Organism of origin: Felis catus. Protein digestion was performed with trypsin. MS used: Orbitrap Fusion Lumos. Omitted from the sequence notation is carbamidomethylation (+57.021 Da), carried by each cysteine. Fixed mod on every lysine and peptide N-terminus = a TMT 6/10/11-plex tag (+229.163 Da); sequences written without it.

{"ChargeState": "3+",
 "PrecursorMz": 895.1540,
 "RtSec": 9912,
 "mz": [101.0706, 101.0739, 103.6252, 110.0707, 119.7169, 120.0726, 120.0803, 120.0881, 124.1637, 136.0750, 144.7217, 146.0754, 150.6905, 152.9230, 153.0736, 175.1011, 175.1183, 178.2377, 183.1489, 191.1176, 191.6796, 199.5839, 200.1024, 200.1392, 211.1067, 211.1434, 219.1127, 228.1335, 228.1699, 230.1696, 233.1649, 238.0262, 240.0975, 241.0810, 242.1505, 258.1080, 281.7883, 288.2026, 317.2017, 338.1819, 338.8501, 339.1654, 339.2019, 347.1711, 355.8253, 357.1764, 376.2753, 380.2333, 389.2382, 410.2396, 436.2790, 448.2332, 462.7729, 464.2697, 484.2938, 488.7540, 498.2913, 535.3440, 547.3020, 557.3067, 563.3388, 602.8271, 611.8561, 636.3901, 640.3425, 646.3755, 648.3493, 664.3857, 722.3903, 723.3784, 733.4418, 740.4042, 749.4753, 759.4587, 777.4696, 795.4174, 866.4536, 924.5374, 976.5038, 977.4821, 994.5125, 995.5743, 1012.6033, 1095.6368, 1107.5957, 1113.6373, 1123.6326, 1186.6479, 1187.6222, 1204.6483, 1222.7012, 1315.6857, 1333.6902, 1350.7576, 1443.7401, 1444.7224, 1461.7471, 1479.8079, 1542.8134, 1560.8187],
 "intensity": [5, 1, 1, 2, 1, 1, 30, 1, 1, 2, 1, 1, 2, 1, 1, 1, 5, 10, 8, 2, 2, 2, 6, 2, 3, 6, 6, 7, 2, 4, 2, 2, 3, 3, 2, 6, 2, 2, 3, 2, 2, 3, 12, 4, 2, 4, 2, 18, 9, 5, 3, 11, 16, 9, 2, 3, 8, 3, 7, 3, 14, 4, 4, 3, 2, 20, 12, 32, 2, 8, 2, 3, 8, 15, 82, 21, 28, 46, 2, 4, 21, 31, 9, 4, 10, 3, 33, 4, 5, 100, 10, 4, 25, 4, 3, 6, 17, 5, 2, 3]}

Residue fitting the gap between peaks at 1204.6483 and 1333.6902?
Gap of 129.0419 observed, consistent with residue mass 129.0426 for glutamate (E).

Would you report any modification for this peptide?
None.

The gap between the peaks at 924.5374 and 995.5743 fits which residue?
The peaks are 71.0369 apart, matching alanine (A) with residue mass 71.0371.

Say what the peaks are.
y10 1204.6483, b5 777.4696, b6 924.5374, b8 1123.6326, b4 664.3857, b7 995.5743, imm. F 120.0803, y7 866.4536, y11 1333.6902, y8 994.5125, y6 795.4174, b4-H2O 646.3755, y12 1461.7471, b5-H2O 759.4587, b3 563.3388, PLQ internal 339.2019, y5 648.3493, y3 448.2332, y9 1107.5957, b9 1222.7012, b2 464.2697, a5 749.4753, PL-CO internal 183.1489, QV internal 228.1335, y4 547.3020, y12-NH3 1444.7224, FA internal 219.1127, AQ internal 200.1024, QE internal 258.1080, PL internal 211.1434, y10-NH3 1187.6222, imm. Q 101.0706, y1 175.1183, PLQA internal 410.2396, b11 1479.8079, y8-NH3 977.4821, b10 1350.7576, a8 1095.6368, y11-H2O 1315.6857, intact tag 230.1696, y10²⁺ 602.8271, VQE internal 357.1764, y10-H2O 1186.6479, FAQ internal 347.1711, y13 1560.8187, a3 535.3440, y8-H2O²⁺ 488.7540, y12-H2O 1443.7401, a4 636.3901, b1 317.2017, VQE-H2O internal 339.1654, QE-H2O internal 240.0975, PLQAF internal 557.3067, a2 436.2790, y8-H2O 976.5038, FA-CO internal 191.1176, QV-CO internal 200.1392, y2 288.2026, y13-H2O 1542.8134, LQ internal 242.1505

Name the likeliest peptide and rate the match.
1) SFVTLFAQVQEPLQAFTVCLR, probability 0.99